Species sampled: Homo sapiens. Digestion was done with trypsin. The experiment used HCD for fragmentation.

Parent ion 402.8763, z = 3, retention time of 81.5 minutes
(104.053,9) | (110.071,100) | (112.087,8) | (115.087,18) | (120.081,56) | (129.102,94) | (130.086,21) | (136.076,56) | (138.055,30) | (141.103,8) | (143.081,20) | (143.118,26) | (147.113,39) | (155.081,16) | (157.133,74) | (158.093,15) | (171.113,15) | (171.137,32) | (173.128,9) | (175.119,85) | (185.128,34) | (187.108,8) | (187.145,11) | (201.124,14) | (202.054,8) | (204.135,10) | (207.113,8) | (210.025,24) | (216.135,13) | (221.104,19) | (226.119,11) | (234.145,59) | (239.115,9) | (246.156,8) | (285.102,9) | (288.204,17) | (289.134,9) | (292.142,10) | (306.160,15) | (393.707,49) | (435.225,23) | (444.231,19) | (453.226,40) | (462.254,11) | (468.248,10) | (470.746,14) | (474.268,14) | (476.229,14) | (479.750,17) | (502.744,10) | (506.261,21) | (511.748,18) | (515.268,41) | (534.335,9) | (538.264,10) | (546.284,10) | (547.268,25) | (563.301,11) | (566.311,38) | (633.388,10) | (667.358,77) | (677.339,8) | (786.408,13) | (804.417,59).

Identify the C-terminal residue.
R (arginine).

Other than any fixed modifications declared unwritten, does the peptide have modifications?
Yes, specifically oxidation on M4.

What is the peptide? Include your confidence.
LAAM(+15.99)HTLFMR
Match probability: 99%
Alternatives: none

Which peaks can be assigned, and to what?
imm(M) at 104.053, imm(H) at 110.071, imm(R-17) at 112.087, internal AA-28 at 115.087, imm(F) at 120.081, internal AA at 143.081, a2 at 157.133, y1-17 at 158.093, y1 at 175.119, b2 at 185.128, internal HT-18 at 221.104, internal HT at 239.115, internal M(+15.99)H at 285.102, y2-17 at 289.134, y2 at 306.160, y6-18^2 at 393.707, y7-64^2 at 444.231, y3 at 453.226, y7^2 at 476.229, y8-64^2 at 479.750, y8-18^2 at 502.744, y8^2 at 511.748, y9-64^2 at 515.268, y9-18^2 at 538.264, y9^2 at 547.268, y4 at 566.311, y5 at 667.358, y6-18 at 786.408, y6 at 804.417